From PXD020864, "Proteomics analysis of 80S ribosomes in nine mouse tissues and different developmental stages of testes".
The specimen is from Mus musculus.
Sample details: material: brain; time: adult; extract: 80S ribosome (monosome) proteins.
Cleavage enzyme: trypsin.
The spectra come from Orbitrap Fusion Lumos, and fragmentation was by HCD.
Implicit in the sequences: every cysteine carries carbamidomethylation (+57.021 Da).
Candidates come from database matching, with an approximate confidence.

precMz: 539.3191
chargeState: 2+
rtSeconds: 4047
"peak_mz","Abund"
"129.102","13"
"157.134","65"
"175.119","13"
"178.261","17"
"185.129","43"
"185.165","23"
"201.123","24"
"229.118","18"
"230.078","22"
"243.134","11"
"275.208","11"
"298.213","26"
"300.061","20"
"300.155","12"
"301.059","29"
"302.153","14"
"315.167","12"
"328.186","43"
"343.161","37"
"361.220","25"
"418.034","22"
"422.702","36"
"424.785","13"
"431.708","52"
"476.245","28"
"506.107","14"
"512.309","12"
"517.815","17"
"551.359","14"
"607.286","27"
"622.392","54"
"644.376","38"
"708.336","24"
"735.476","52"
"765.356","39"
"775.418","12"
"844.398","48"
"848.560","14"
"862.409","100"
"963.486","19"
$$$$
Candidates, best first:
* [Carbamyl]-ADLIAYLKK (confidence 85%)
Modified residues: carbamylation on the N-terminus
Formula: C50H84N12O14
Cleavages seen: 5 of 8
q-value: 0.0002
From protein: Cytochrome c, somatic (Cycs, P62897)
Residues: 93-101
Species: Mus musculus
Peak identities: {"y2": 275.208, "y4": 551.359, "y5": 622.392, "y6": 735.476, "y7": 848.560, "y7^2": 424.785, "b2": 230.078, "b3": 343.161, "y1-H2O": 129.102, "a3": 315.167, "internal LIA": 298.213}